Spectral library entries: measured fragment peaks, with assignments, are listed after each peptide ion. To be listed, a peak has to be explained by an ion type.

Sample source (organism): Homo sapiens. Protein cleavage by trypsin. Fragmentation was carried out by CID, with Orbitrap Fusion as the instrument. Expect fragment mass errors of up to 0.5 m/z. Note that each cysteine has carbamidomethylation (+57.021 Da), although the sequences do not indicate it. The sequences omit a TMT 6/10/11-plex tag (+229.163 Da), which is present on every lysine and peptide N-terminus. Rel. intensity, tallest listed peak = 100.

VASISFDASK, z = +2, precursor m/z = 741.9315
329.26:20.3[b1] 376.30:37.8[y1] 400.29:15.7[b2] 463.29:12.6[y2]
487.31:18.1[b3] 534.32:65.2[y3] 582.16:12.4[b4-H2O] 600.45:21.0[b4]
649.19:23.2[y4] 670.49:12.4[b5-NH3] 687.54:19.2[b5] 733.00:100.0[precursor-H2O^2]
796.26:14.9[y5] 816.37:12.4[b6-H2O] 883.35:36.6[y6] 884.44:12.7[y6 M+1]
949.48:76.1[b7]
Probability correct: 99%

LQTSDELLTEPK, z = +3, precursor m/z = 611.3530
376.35:4.1[y1] 377.38:1.3[y1 M+1] 473.22:72.1[y2] 474.35:14.2[y2 M+1]
509.01:16.1[b7^2] 565.75:26.7[b8^2] 671.80:100.0[b10-H2O^2] 680.78:16.6[b10^2]
703.33:5.4[y4] 704.42:1.9[y4 M+1] 903.24:5.6[b6] 904.37:3.3[b6 M+1]
1016.28:6.0[b7] 1017.47:4.6[b7 M+1]
Probability correct: 99%